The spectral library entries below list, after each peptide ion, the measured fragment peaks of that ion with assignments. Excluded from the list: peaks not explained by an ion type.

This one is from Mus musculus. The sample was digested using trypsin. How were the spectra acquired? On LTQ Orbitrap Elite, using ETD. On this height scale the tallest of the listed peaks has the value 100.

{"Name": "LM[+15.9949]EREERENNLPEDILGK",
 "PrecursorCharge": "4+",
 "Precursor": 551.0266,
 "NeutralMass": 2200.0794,
 "ions": [[278.153, 15.3, "c2"], [301.200, 30.1, "z3"], [407.196, 48.6, "c3"], [414.283, 28.0, "z4"], [430.301, 9.0, "y4"], [489.246, 87.5, "c7++"], [529.311, 69.7, "z5"], [545.327, 10.6, "y5"], [553.767, 78.0, "c8++"], [563.297, 67.5, "c4"], [610.788, 100.0, "c9++"], [658.352, 16.7, "z6"], [667.809, 57.5, "c10++"], [691.362, 51.2, "z12++"], [692.342, 68.4, "c5"], [755.884, 55.9, "z13++"], [771.425, 14.1, "y7"], [772.877, 19.9, "c12++"], [820.407, 63.6, "z14++"], [821.388, 66.4, "c6"], [837.399, 79.1, "c13++"], [868.489, 44.6, "z8"], [884.510, 8.6, "y8"], [894.912, 31.8, "c14++"], [898.457, 46.8, "z15++"], [951.456, 32.3, "c15++"], [962.975, 13.0, "z16++"], [977.489, 8.8, "c7"], [982.532, 65.0, "z9"], [998.553, 26.0, "y9"], [1007.995, 11.1, "c16++"], [1036.507, 69.0, "c17++"], [1112.598, 13.3, "y10"], [1225.618, 58.8, "z11"], [1382.727, 21.2, "z12+H"], [1511.773, 24.7, "z13+H"], [1640.810, 25.8, "z14+H"], [1796.917, 19.5, "z15+H"]]}
Assignment confidence: very strong

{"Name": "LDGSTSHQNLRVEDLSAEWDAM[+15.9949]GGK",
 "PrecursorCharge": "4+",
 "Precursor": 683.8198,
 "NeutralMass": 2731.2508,
 "ions": [[131.093, 19.8, "z1"], [188.115, 17.0, "z2"], [204.134, 14.7, "y2"], [245.137, 37.4, "z3"], [392.173, 31.1, "z4"], [463.209, 45.8, "z5"], [491.246, 57.7, "c5"], [578.229, 60.3, "z6"], [579.244, 23.2, "z6+H"], [663.349, 20.7, "c12++"], [663.846, 23.0, "c12++ M+1"], [715.339, 61.3, "c7"], [727.868, 64.5, "c13++"], [728.372, 70.5, "c13++ M+1"], [764.320, 19.4, "z7"], [785.386, 24.3, "c14++"], [785.881, 25.9, "c14++ M+1"], [832.378, 43.9, "z15++"], [841.924, 53.1, "c15++"], [843.399, 52.0, "c8"], [885.440, 38.5, "c16++"], [888.921, 100.0, "z16++"], [920.972, 14.3, "c17++"], [945.946, 38.9, "z17++"], [946.442, 51.5, "z17++ M+1"], [957.437, 90.6, "c9"], [964.388, 28.3, "z9"], [985.473, 17.9, "c18++"], [1009.968, 52.2, "z18++"], [1010.469, 78.0, "z18++ M+1"], [1051.428, 40.3, "z10"], [1070.527, 40.1, "c10"], [1078.510, 86.4, "c19++"], [1122.021, 41.0, "z20++"], [1136.024, 32.9, "c20++"], [1164.514, 15.9, "z11"], [1171.549, 24.8, "c21++"], [1245.077, 45.6, "c22++"], [1273.585, 22.3, "c23++"], [1279.550, 53.0, "z12"], [1295.555, 13.6, "y12"], [1302.098, 46.4, "c24++"], [1302.590, 92.5, "c24++ M+1"], [1408.557, 15.9, "z13"]]}
Assignment confidence: very strong

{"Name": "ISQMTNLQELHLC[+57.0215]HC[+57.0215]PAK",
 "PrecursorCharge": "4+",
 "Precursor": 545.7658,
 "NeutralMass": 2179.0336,
 "ions": [[131.094, 16.8, "z1"], [202.131, 24.9, "z2"], [218.150, 100.0, "c2"], [346.207, 14.9, "c3"], [503.727, 24.9, "z8++"], [560.266, 69.1, "z9++"], [578.297, 32.8, "c5"], [596.273, 16.6, "z5"], [624.791, 15.2, "z10++"], [656.841, 32.8, "c11++"], [692.339, 25.1, "c6"], [745.354, 28.2, "z12++"], [793.386, 14.3, "c13++"], [793.894, 16.2, "c13++ M+1"], [802.384, 32.5, "z13++"], [805.427, 13.3, "c7"], [861.922, 79.3, "c14++"], [869.387, 32.4, "z7"], [933.481, 20.4, "c8"], [982.451, 65.5, "z16++"], [990.465, 11.3, "c16++"], [1025.976, 32.5, "c17++"], [1026.476, 75.4, "c17++ M+1"], [1061.521, 20.5, "c9-H"], [1120.536, 17.9, "z9+H"], [1175.609, 24.1, "c10"], [1964.900, 17.3, "z16+H"], [1965.914, 26.7, "z16+H M+1"]]}
Assignment confidence: very strong

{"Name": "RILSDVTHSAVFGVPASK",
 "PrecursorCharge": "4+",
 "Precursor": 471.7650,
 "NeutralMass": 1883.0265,
 "ions": [[131.094, 11.1, "z1"], [174.135, 14.5, "c1"], [218.126, 12.9, "z2"], [287.219, 24.6, "c2"], [289.163, 7.5, "z3"], [400.303, 12.1, "c3"], [473.761, 12.3, "z10++"], [474.260, 12.5, "z10++ M+1"], [485.285, 82.2, "z5"], [487.337, 52.6, "c4"], [513.791, 13.1, "c9++"], [542.301, 14.1, "z6"], [549.307, 8.3, "c10++"], [598.837, 17.3, "c11++"], [602.362, 9.2, "c5"], [642.346, 8.1, "z13++"], [672.376, 13.9, "c12++"], [689.372, 18.2, "z7"], [699.860, 48.0, "z14++"], [700.882, 100.0, "c13++"], [743.385, 8.9, "z15++"], [788.438, 8.1, "z8"], [799.920, 20.1, "z16++"], [834.468, 17.7, "c16++"], [856.459, 17.3, "z17++"], [856.961, 22.5, "z17++ M+1"], [859.469, 12.3, "z9"], [860.488, 9.9, "z9+H"], [877.979, 40.1, "c17++"], [878.482, 50.8, "c17++ M+1"], [1026.566, 10.4, "c9"], [1196.679, 7.3, "c11"], [1399.725, 18.7, "z14+H"], [1400.733, 21.3, "z14+H M+1"]]}
Assignment confidence: very strong